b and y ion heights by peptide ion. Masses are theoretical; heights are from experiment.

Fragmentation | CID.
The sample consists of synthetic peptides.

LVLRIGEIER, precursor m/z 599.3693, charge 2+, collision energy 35
175.119	210 y1
213.160	140 b2
304.162	40 y2
326.244	40 b3
417.246	699 y3
436.751	40 y7^2
482.345	260 b4
493.293	80 y8^2
512.313	20 b9^2
542.827	80 y9^2
546.288	70 y4
603.310	110 y5
652.450	90 b6
716.394	559 y6
781.493	919 b7
894.577	240 b8
985.579	10 y8
1023.620	999 b9

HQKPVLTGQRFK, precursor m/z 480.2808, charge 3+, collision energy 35
147.113	108 y1
197.614	108 b3^2
225.645	216 y3^2
246.140	27 b4^2
266.125	297 b2
294.181	81 y2
295.674	81 b5^2
318.185	81 y5^2
352.216	540 b6^2
368.709	405 y6^2
394.220	864 b3
402.740	135 b7^2
425.251	270 y7^2
450.282	216 y3
495.280	54 b9^2
523.311	324 y9^2
573.331	162 b10^2
578.341	351 y4
587.359	999 y10^2
590.341	243 b5
635.362	729 y5
646.865	648 b11^2
651.388	837 y11^2
703.425	108 b6
736.410	837 y6
849.494	162 y7
1045.615	81 y9

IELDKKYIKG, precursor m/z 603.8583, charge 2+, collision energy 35
204.134	60 y2
243.134	140 b2
300.174	10 b5^2
317.218	30 y3
356.218	20 b3
368.739	50 y6^2
426.253	20 y7^2
445.753	210 b7^2
471.245	100 b4
480.282	70 y4
482.795	470 y8^2
502.295	40 b8^2
547.316	160 y9^2
566.342	999 b9^2
608.377	20 y5
727.435	50 b6
736.472	160 y6
851.499	110 y7
890.498	90 b7
964.583	210 y8
1003.582	290 b8
1093.625	20 y9

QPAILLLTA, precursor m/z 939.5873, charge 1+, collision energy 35
410.240	50 b4
523.324	70 b5
636.408	280 b6
643.439	10 y6
714.476	30 y7
749.492	999 b7
811.529	50 y8
850.540	689 b8